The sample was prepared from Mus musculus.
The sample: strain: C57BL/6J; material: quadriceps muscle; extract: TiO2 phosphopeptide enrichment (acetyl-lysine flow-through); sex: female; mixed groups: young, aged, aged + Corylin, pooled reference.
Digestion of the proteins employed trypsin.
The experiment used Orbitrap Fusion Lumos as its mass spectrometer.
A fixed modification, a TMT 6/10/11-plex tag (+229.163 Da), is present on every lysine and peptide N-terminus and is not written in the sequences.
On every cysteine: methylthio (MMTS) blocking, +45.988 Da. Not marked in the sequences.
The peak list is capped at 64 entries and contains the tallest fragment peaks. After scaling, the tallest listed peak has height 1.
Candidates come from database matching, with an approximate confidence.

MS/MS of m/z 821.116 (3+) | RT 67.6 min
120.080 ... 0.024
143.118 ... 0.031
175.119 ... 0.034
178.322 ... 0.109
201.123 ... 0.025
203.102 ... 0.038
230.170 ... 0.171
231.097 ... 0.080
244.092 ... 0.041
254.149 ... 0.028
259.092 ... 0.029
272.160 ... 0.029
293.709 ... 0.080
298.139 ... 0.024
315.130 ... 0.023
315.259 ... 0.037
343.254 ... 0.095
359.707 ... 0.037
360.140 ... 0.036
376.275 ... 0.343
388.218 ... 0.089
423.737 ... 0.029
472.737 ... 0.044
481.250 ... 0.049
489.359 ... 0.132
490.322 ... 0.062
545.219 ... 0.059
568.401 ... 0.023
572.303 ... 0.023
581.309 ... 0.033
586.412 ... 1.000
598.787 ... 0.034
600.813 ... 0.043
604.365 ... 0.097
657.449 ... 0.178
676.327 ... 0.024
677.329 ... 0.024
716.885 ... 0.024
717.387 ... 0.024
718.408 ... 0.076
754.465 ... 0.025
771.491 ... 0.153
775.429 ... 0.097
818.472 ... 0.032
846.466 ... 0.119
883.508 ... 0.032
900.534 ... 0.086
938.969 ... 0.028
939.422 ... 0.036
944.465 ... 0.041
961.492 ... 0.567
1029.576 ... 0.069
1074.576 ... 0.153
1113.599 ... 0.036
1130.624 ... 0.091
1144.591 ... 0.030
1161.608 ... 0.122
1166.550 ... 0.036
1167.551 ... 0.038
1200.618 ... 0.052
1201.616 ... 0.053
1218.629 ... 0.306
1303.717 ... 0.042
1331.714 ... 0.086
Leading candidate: IFNNGADLSGITEENAPLK 0.99
Mods: only the fixed ones | Chemical formula: C103[13C]8H179N25[15N]2O35 | Theoretical neutral mass: 2460.3266 Da | Cleavages seen: 18 of 18 | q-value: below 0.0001 | Order not fixed by the main ion series: none
Ions assigned:
120.080 ... 0.024 immonium F
143.118 ... 0.031 n/a
175.119 ... 0.034 n/a
178.322 ... 0.109 n/a
201.123 ... 0.025 internal LS
203.102 ... 0.038 internal TE-CO
230.170 ... 0.171 cleaved tag
231.097 ... 0.080 internal TE
244.092 ... 0.041 internal EN
254.149 ... 0.028 internal GIT-H2O
259.092 ... 0.029 internal EE
272.160 ... 0.029 internal GIT
293.709 ... 0.080 y3++
298.139 ... 0.024 n/a
315.130 ... 0.023 internal ENA
315.259 ... 0.037 a1
343.254 ... 0.095 b1
359.707 ... 0.037 n/a
360.140 ... 0.036 internal TEE
376.275 ... 0.343 y1
388.218 ... 0.089 n/a
423.737 ... 0.029 n/a
472.737 ... 0.044 n/a
481.250 ... 0.049 n/a
489.359 ... 0.132 y2
490.322 ... 0.062 b2
545.219 ... 0.059 n/a
568.401 ... 0.023 y3-H2O
572.303 ... 0.023 n/a
581.309 ... 0.033 n/a
586.412 ... 1.000 y3
598.787 ... 0.034 n/a
600.813 ... 0.043 n/a
604.365 ... 0.097 b3
657.449 ... 0.178 y4
676.327 ... 0.024 n/a
677.329 ... 0.024 n/a
716.885 ... 0.024 n/a
717.387 ... 0.024 n/a
718.408 ... 0.076 b4
754.465 ... 0.025 y5-NH3
771.491 ... 0.153 y5
775.429 ... 0.097 b5
818.472 ... 0.032 a6
846.466 ... 0.119 b6
883.508 ... 0.032 y6-NH3
900.534 ... 0.086 y6
938.969 ... 0.028 n/a
939.422 ... 0.036 n/a
944.465 ... 0.041 b7-NH3
961.492 ... 0.567 b7
1029.576 ... 0.069 y7
1074.576 ... 0.153 b8
1113.599 ... 0.036 y8-NH3
1130.624 ... 0.091 y8
1144.591 ... 0.030 b9-NH3
1161.608 ... 0.122 b9
1166.550 ... 0.036 n/a
1167.551 ... 0.038 n/a
1200.618 ... 0.052 b10-H2O
1201.616 ... 0.053 b10-H2O isotope
1218.629 ... 0.306 b10
1303.717 ... 0.042 a11
1331.714 ... 0.086 b11